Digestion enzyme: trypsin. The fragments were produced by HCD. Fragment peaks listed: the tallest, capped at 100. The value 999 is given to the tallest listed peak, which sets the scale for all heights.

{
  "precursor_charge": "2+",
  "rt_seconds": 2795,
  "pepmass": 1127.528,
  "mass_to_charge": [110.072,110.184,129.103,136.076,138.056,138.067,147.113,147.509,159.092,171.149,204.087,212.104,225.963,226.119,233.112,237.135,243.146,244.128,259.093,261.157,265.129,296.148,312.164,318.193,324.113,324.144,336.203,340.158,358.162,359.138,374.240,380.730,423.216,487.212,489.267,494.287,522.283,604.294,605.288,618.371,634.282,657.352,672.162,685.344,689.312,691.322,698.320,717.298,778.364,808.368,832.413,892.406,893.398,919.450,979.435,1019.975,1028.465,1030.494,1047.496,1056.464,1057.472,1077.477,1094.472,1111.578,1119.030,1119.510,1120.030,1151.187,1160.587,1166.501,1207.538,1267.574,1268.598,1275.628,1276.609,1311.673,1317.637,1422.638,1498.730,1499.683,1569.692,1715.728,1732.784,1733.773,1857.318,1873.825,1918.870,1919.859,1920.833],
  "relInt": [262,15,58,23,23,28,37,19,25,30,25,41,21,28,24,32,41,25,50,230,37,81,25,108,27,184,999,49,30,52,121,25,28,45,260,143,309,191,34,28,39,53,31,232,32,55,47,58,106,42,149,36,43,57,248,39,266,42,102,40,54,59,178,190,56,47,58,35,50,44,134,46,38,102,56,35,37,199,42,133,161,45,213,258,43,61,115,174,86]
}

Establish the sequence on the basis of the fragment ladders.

Charge 2+ and m/z 1127.528 put the neutral mass of the precursor at 2253.041 Da.

In the y series, reading runs from the C-terminus and begins at water plus a proton (19.018):
y1 147.113: +128.095 = K
y2 261.157: +114.044 = N
y3 374.240: +113.083 = L/I
y4 489.267: +115.027 = D
y5 604.294: +115.027 = maybe D
y6 691.322: +87.028 = S
y7 778.364: +87.042 = S
y8 892.406: +114.042 = N
y9 979.435: +87.029 = S
y10 1094.472: +115.037 = D
y11 1207.538: +113.066 = L/I
y13 1422.638: +215.100 = possibly N + T, or Q + S
y14 1569.692: +147.054 = F
Step from the final y ion to the whole peptide (MH+): 684.36 = unidentified residues

b ladder (N-terminus first), start = proton (1.007):
b(n) 336.203: +335.196 = unidentified residues
b(n) 522.283: +186.080 = W
b(n) 685.344: +163.061 = Y
b(n) 832.413: +147.069 = F
b(n) 919.450: +87.037 = S
b(n) 1047.496: +128.046 = Q
b(n) 1160.587: +113.091 = L/I
b(n) 1275.628: +115.041 = D

Sequence with mass gaps: <gap 335.196>WYFSQLDSNSS<gap 115.027>DLNK. Read L as L or I.

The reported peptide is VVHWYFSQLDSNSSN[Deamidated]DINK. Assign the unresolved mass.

335.196: VVH, 335.196 by calculation
115.027: N[Deamidated], 115.027 by calculation
Calculated mass 2253.034 Da; observed 2253.041 Da.

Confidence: 99%
Peak labels:
m/z 147.113: y1
m/z 261.157: y2
m/z 374.240: y3
m/z 489.267: y4
m/z 604.294: y5
m/z 691.322: y6
m/z 778.364: y7
m/z 892.406: y8
m/z 979.435: y9
m/z 1094.472: y10
m/z 1207.538: y11
m/z 1422.638: y13
m/z 1569.692: y14
m/z 1732.784: y15
m/z 1918.870: y16
m/z 1028.465: y17++
m/z 336.203: b3
m/z 522.283: b4
m/z 685.344: b5
m/z 832.413: b6
m/z 919.450: b7
m/z 1047.496: b8
m/z 1160.587: b9
m/z 1275.628: b10
m/z 129.103: y1-H2O
m/z 243.146: y2-H2O
m/z 244.128: y2-NH3
m/z 1715.728: y15-NH3
m/z 318.193: b3-H2O
m/z 1030.494: b8-NH3
m/z 171.149: a2
m/z 494.287: a4
m/z 657.352: a5
m/z 1119.030: p-NH3++
m/z 237.135: int. VH
m/z 296.148: int. HW-CO
m/z 324.144: int. HW
m/z 423.216: int. VHW
m/z 487.212: int. HWY
m/z 634.282: int. HWYF
m/z 110.072: imm H
m/z 136.076: imm Y
m/z 159.092: imm W
m/z 1733.773: y15 M+1
m/z 1919.859: y16 M+1